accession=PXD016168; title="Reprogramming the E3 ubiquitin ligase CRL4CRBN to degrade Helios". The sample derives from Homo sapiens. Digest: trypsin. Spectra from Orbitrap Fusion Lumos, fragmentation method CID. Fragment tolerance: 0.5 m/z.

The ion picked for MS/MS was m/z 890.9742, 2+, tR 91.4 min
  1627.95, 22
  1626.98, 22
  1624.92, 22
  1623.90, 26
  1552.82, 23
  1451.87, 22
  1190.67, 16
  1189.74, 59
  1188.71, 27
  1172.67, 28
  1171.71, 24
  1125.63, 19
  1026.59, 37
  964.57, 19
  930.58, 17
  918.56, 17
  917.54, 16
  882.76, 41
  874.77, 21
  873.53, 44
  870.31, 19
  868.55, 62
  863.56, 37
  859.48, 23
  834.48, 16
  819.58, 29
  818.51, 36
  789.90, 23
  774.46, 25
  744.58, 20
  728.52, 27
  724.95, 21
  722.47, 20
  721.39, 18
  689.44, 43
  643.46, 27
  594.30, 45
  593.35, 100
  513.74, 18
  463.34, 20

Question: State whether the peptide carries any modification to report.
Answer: Yes. To report: a TMT 6/10/11-plex tag on the N-terminus, formylation on T6 and a TMT 6/10/11-plex tag on K11.

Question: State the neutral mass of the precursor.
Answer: (m/z − 1.00728) × 2 = 1779.934 Da.

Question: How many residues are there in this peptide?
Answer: A total of 11 residues.

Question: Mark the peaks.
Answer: 463.34 y2 +SK(+229.16); 818.51 y5 +PEE; 1188.71 y8 +QLT(+27.99); 593.35 b3 +(+229.16)-TFD; 834.48 b5 +QL; 1189.74 b8 +T(+27.99)PE; 930.58 y6-NH3; 643.46 y9-H2O++; 1172.67 b8-NH3; 721.39 b4 or y4; 1171.71 b8-H2O or y8-NH3; 594.30 b3 isotope; 1190.67 b8 isotope

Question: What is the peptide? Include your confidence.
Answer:
  (+229.16)-TFDQLT(+27.99)PEESK(+229.16) - 0.85